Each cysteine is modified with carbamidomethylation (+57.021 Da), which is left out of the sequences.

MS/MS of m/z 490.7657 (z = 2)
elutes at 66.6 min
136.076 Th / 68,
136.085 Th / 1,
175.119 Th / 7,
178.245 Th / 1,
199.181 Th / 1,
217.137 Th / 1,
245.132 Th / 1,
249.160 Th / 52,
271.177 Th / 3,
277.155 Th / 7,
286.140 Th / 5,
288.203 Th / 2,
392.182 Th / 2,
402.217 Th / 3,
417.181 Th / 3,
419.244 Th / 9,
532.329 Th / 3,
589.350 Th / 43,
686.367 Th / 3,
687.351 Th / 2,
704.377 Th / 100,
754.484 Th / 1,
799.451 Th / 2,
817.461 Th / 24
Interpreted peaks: 136.076 imm. Y | 175.119 y1 | 217.137 internal IM-CO | 245.132 internal IM | 249.160 a2 | 271.177 y2-NH3 | 277.155 b2 | 286.140 internal LDG | 288.203 y2 | 392.182 b3 | 402.217 y3-NH3 | 417.181 internal DGIM | 419.244 y3 | 532.329 y4 | 589.350 y5 | 686.367 y6-H2O | 687.351 y6-NH3 | 704.377 y6 | 799.451 y7-H2O | 817.461 y7
Rank 1: YLDGIMIR
Est. probability: 99%
Chemical formula: C44H73N11O12S | Calculated monoisotopic mass: 979.5161 Da | Explained intensity: 99% | Backbone bonds with an ion: 7 of 7 | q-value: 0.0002 | Neutral mass: 979.517 Da

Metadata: Species: Moorella thermoacetica ATCC 39073. Sample details: strain: ATCC 39073. The proteins were cleaved with trypsin. Acquired on Orbitrap Fusion Lumos with HCD.